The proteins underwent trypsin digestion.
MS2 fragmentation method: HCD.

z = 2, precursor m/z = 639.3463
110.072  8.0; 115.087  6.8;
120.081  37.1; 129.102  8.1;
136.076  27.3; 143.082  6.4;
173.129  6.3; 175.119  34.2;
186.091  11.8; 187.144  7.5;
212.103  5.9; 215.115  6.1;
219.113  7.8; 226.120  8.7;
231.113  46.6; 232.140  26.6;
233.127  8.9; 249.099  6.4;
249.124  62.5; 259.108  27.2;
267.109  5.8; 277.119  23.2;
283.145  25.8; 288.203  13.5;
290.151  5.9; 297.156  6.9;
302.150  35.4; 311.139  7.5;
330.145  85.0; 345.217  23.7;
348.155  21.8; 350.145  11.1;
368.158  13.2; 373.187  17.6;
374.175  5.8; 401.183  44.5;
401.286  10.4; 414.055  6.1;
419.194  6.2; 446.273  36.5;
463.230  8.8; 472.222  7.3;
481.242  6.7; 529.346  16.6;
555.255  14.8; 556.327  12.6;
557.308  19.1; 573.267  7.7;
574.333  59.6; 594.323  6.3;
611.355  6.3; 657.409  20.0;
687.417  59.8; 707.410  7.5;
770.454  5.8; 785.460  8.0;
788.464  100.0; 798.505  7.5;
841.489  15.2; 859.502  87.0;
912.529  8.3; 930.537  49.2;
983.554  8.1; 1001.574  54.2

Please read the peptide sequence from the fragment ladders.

With a charge of 2+, the precursor at m/z 639.3463 amounts to 1276.678 Da as a neutral molecule.

y series, C-terminal residue first, counted from water plus a proton (19.018):
y1 175.119: +156.101 = R
y2 232.140: +57.021 = G
y4 446.273: +214.133 = possibly L/I + T
y5 574.333: +128.060 = Q
y6 687.417: +113.084 = L/I
y7 788.464: +101.047 = T
y8 859.502: +71.038 = A
y9 930.537: +71.035 = A
y10 1001.574: +71.037 = A
What remains between the final y ion and the whole peptide (MH+)? 276.11 = possibly E + F

For the b series, read from the N-terminus and start from a proton (1.007):
b2 277.119: +276.112 = possibly E + F
b3 348.155: +71.036 = A
b4 419.194: +71.039 = A

These singly charged ions give only part of the sequence: [276.112 Da]AAATLQ[214.133 Da]GR. L is written for L/I.

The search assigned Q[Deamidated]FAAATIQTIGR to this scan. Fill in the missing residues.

Q[Deamidated]F weighs 276.111, for the gap of 276.112.
TI weighs 214.132, for the gap of 214.133.
Peptide mass: 1276.678 Da (calculated).

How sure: confident, 99%
Explained peaks:
788.464  y7
859.502  y8
330.145  b3-H2O
249.124  a2
687.417  y6
574.333  y5
1001.574  y10
930.537  y9
401.183  b4-H2O
120.081  Imm-F
446.273  y4
175.119  y1
259.108  b2-H2O
232.140  y2
277.119  b2
348.155  b3
557.308  y5-NH3
841.489  y8-H2O
912.529  y9-H2O
219.113  int(FA)
573.267  b6-H2O
472.222  b5-H2O
115.087  int(AA-CO)
143.082  int(AA)
419.194  b4
215.115  y2-NH3
290.151  int(FAA)
770.454  y7-H2O